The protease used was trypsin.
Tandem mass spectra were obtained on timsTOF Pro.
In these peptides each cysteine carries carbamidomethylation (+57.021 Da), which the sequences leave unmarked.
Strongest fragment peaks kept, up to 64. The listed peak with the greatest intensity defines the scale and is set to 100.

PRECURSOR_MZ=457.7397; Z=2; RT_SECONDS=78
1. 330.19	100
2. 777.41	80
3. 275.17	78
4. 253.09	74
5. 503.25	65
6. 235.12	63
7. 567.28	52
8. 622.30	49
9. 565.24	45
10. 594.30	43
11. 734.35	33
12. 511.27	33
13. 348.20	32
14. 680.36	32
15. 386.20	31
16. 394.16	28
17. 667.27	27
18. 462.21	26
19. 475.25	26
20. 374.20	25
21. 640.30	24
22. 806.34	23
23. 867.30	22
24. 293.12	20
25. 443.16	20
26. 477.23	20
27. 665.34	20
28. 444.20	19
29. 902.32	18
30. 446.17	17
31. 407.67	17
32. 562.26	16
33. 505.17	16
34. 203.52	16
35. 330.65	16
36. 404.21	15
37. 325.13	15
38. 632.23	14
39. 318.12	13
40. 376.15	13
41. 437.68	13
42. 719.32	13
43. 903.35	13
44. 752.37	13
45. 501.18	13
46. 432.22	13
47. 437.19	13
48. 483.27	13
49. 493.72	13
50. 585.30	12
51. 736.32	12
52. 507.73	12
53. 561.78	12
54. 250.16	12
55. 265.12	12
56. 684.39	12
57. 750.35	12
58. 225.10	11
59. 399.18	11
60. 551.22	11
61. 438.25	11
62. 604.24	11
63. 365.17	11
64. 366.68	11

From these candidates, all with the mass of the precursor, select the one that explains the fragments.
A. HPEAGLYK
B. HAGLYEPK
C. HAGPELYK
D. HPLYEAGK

D, HPLYEAGK. Counting the matched b and y ions gives 3 for A, 1 for B, 1 for C and 8 for D.

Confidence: 0.99
Interpreted peaks: {"b2": 235.12, "y3": 275.17, "b3-H2O": 330.19, "b3": 348.20, "internal-PLY": 374.20, "y4-H2O": 386.20, "y4": 404.21, "internal-LYEA": 477.23, "a4": 483.27, "internal-PLYE": 503.25, "b4": 511.27, "y5": 567.28, "b5-H2O": 622.30, "y6": 680.36, "b7-H2O": 750.35, "y7": 777.41}